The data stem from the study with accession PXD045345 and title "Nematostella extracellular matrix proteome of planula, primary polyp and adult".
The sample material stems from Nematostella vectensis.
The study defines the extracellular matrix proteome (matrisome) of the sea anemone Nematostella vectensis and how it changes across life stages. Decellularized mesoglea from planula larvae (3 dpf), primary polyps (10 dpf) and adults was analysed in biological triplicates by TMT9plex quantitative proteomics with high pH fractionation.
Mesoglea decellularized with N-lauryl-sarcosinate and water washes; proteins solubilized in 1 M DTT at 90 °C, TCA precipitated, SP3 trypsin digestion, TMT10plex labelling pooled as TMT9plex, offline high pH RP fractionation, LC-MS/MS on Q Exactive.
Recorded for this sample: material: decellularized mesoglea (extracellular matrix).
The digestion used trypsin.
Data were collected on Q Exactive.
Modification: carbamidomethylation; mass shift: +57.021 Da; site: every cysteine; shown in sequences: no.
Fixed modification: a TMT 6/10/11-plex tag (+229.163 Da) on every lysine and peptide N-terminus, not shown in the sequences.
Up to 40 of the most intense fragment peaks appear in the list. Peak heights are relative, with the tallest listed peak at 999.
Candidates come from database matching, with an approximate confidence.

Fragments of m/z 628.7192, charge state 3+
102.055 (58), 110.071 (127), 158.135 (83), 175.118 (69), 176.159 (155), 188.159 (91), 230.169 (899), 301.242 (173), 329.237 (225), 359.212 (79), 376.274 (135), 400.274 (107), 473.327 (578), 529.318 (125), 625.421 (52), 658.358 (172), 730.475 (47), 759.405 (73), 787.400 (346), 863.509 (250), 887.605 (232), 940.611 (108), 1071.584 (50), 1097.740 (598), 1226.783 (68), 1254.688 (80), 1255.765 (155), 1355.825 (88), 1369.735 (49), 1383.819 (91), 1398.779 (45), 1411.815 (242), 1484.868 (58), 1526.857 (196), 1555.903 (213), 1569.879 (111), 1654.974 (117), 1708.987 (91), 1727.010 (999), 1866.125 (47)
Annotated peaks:
  376.274 y1
  473.327 y2
  887.605 y4
  1097.740 y6
  1226.783 y7
  1355.825 y8
  1484.868 y9
  1555.903 y10
  329.237 b1
  400.274 b2
  529.318 b3
  658.358 b4
  787.400 b5
  1411.815 b9
  301.242 a1
  759.405 a5
  1383.819 a9
  625.421 int. PLGK
  102.055 E immonium
  230.169 cleaved tag
Candidates:
1) VAEEEPLGKPK (0.99)
Mods: only the fixed ones
Explained intensity: 61%
Backbone bonds with an ion: 8 of 10
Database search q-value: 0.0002
Protein match: Sarcoplasmic reticulum histidine-rich calcium-binding protein (NEMVEDRAFT_v1g232294, A7RUU1)
Taxon: Nematostella vectensis
Neutral mass: 1883.136 Da
Order not fixed by the main ion series: P6-L7, G8-K9